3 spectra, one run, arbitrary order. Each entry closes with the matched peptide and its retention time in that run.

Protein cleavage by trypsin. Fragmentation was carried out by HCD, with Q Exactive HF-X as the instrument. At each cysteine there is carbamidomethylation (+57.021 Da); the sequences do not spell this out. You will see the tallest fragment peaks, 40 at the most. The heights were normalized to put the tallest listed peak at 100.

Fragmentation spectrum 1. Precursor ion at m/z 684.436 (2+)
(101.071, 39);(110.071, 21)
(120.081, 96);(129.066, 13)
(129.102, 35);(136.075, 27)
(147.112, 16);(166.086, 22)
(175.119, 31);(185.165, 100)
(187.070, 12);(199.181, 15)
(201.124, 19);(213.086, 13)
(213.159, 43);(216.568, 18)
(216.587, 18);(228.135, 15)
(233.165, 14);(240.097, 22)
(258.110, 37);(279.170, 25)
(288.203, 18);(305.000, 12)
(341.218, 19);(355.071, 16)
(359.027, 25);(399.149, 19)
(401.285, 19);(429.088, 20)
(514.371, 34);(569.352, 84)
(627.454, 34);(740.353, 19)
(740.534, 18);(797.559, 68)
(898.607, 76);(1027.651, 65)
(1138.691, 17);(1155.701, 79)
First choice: LVQETGLLLILR
Est. probability: 0.99
Peaks accounted for: 185.165 (a(2)), 569.352 (y(10)-H2O++), 1155.701 (y(10)), 898.607 (y(8)), 797.559 (y(7)), 1027.651 (y(9)), 213.159 (b(2)), 101.071 (Q immonium), 258.110 (internal QE), 514.371 (y(4)), 627.454 (y(5)), 175.119 (y(1)), 240.097 (internal QE-H2O), 341.218 (b(3)), 401.285 (y(3)), 288.203 (y(2)), 740.534 (y(6)), 1138.691 (y(10)-NH3), 228.135 (internal VQ)
Elution time: 90.3 minutes

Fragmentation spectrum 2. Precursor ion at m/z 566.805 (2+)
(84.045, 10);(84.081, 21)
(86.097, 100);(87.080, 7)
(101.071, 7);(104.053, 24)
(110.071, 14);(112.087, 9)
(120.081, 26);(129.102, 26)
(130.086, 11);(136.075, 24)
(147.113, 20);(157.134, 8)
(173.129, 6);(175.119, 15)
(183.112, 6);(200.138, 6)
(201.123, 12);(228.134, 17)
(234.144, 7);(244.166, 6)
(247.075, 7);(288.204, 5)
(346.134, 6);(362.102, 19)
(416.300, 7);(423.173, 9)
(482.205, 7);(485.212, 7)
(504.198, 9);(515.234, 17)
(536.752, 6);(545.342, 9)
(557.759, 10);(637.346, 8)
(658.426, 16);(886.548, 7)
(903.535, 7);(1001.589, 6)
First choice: MDDILELRK
Est. probability: 0.99
Peaks accounted for: 86.097 (L/I immonium), 129.102 (y(1)-H2O), 104.053 (M immonium), 84.081 (K-NH3 immonium), 147.113 (y(1)), 362.102 (b(3)), 658.426 (y(5)), 130.086 (y(1)-NH3), 84.045 (E-H2O immonium), 545.342 (y(4)), 112.087 (R-NH3 immonium), 247.075 (b(2)), 416.300 (y(3)), 886.548 (y(7))
Elution time: 54.5 minutes

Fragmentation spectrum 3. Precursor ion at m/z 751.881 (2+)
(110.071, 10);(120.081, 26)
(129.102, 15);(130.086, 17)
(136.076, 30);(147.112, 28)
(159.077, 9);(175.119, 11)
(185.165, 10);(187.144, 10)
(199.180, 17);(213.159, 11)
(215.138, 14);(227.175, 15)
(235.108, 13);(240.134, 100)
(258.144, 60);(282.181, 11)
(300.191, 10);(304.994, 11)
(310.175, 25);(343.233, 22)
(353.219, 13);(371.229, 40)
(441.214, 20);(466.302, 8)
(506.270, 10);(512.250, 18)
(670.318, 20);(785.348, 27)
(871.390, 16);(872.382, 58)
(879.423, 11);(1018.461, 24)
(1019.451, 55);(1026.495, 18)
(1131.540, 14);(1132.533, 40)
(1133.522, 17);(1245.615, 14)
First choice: ASVLLFSN[+0.9840]SAAMYK
Est. probability: 0.99
Peaks accounted for: 240.134 (b(3)-H2O), 258.144 (b(3)), 872.382 (y(8)), 1019.451 (y(9)), 371.229 (b(4)), 1132.533 (y(10)), 136.076 (Y immonium), 147.112 (y(1)), 785.348 (y(7)), 120.081 (F immonium), 310.175 (y(2)), 343.233 (a(4)), 441.214 (y(3)), 670.318 (y(6)), 512.250 (y(4)), 199.180 (internal LL-CO), 130.086 (y(1)-NH3), 227.175 (internal LL), 129.102 (y(1)-H2O), 1245.615 (y(11)), 235.108 (internal FS), 353.219 (b(4)-H2O), 213.159 (internal VL), 282.181 (internal SVL-H2O), 185.165 (internal VL-CO), 300.191 (internal SVL), 159.077 (b(2)), 466.302 (b(5)-H2O)
Elution time: 72.5 minutes